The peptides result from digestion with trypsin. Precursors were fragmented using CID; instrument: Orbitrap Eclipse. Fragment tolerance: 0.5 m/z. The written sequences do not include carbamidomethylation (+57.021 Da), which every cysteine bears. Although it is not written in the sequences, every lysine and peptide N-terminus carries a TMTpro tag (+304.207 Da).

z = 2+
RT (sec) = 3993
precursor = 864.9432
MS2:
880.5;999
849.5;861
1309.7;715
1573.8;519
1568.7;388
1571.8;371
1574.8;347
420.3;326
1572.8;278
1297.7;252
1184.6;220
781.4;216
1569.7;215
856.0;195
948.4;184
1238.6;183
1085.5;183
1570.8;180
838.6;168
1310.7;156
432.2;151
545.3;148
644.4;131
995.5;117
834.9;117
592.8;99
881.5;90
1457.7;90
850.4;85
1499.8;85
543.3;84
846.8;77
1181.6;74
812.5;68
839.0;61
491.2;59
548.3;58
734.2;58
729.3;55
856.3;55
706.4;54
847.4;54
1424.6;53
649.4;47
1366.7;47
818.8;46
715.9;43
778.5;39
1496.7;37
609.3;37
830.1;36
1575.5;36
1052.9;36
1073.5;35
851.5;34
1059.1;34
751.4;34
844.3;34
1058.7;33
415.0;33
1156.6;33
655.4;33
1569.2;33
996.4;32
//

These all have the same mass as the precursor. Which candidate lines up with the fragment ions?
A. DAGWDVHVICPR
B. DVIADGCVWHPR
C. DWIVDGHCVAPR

Choose A, DAGWDVHVICPR.

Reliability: 0.99
Peak assignments:
420.3 → b_1
432.2 → y_3
491.2 → b_2
543.3 → b_7^2+
545.3 → y_4
548.3 → b_3
592.8 → b_8^2+
644.4 → y_5
649.4 → b_9^2+
655.4 → y_11^2+
706.4 → a_4
729.3 → b_10^2+
781.4 → y_6
849.5 → b_5
850.4 → b_5 isotope
856.0 → precursor-H2O^2+
880.5 → y_7
881.5 → y_7 isotope
948.4 → b_6
995.5 → y_8
996.4 → y_8 isotope
1085.5 → b_7
1156.6 → a_8
1181.6 → y_9
1184.6 → b_8
1238.6 → y_10
1297.7 → b_9
1309.7 → y_11
1310.7 → y_11 isotope
1457.7 → b_10